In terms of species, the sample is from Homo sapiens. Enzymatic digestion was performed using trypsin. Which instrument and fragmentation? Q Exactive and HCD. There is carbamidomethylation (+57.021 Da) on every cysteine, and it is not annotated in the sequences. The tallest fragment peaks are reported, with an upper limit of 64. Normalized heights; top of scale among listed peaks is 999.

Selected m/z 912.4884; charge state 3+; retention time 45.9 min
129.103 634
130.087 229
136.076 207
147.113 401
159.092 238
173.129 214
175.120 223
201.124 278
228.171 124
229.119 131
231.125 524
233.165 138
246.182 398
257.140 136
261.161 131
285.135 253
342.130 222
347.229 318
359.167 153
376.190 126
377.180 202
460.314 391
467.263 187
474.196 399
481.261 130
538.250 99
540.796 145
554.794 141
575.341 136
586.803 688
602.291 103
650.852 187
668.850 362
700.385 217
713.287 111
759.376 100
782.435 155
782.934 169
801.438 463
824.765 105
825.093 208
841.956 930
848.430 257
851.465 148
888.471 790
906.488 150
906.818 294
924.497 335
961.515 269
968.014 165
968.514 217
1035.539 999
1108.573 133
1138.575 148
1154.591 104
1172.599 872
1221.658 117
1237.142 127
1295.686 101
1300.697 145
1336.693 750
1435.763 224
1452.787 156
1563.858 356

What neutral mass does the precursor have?
2734.443 Da, where the mass equals 3 times (m/z − 1.00728).

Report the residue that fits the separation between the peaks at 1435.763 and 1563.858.
Peak-to-peak difference 128.095; matches lysine (K), residue mass 128.095.

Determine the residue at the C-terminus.
Lysine (K)

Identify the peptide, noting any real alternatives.
SDRDKFVIFLDVKHFSPEDLTVK (confidence 99%)

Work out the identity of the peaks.
129.10 [y1-H2O] | 130.09 [y1-NH3] | 147.11 [y1] | 173.13 [TV-CO internal] | 201.12 [TV internal] | 228.17 [y2-H2O] | 229.12 [LD internal] | 233.17 [IF-CO internal] | 246.18 [y2] | 257.14 [HF-CO internal] | 261.16 [IF internal] | 285.14 [HF internal] | 342.13 [PED internal] | 347.23 [y3] | 359.17 [b3] | 376.19 [FLD internal] | 460.31 [y4] | 474.20 [b4] | 481.26 [b8 2+] | 554.79 [b9 2+] | 575.34 [y5] | 586.80 [y10 2+] | 602.29 [b5] | 650.85 [y11 2+] | 668.85 [b11 2+] | 700.39 [y12 2+] | 782.44 [b13 2+] | 782.93 [b13 2+ isotope] | 801.44 [y7] | 841.96 [b14-H2O 2+] | 848.43 [b7] | 888.47 [y8] | 906.49 [precursor-H2O 3+] | 906.82 [precursor-NH3 3+] | 924.50 [b15 2+] | 961.52 [b8] | 968.01 [b16 2+] | 968.51 [b16 2+ isotope] | 1035.54 [y9] | 1108.57 [b9] | 1138.58 [b19 2+] | 1154.59 [y10-H2O] | 1172.60 [y10] | 1221.66 [b10] | 1300.70 [y11] | 1336.69 [b11] | 1435.76 [b12] | 1563.86 [b13]